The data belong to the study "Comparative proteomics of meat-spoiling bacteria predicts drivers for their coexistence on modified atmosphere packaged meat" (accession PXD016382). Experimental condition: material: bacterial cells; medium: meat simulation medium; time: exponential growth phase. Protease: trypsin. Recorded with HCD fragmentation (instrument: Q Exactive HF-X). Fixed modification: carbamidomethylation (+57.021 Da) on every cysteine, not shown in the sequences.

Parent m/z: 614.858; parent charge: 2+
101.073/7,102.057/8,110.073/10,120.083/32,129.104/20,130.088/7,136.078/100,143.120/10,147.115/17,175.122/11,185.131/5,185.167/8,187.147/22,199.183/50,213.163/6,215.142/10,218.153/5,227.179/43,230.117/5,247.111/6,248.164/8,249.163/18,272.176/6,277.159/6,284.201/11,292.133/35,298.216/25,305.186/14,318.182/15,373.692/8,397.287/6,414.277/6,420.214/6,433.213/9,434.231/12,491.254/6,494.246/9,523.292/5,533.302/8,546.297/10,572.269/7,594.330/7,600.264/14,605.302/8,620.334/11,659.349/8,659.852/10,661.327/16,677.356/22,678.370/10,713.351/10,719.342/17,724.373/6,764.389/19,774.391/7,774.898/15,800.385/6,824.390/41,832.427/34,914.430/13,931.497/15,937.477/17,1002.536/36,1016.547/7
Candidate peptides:
1. ILAVLNNAGDTK - 0.98
Modified residues: none; Chemical formula: C53H93N15O18; Calculated mass: 1227.6823 Da; Share of listed intensity explained: 32%; Bond coverage: 9 of 11; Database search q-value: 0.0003
Peak identities: [(199.183, "a2"), (227.179, "b2"), (1002.536, "y10"), (832.427, "y8"), (298.216, "b3"), (129.104, "y1-H2O"), (719.342, "y7"), (147.115, "y1"), (931.497, "y9"), (284.201, "internal LAV"), (605.302, "y6"), (248.164, "y2"), (130.088, "y1-NH3"), (420.214, "y4"), (491.254, "y5"), (397.287, "b4")]
Another precursor seems to contribute: GAYLYDIDGNK [z=2] - b3 292.133, y3 318.182, y4 433.213, y5 546.297, y6 661.327, y7 824.390, y8 937.477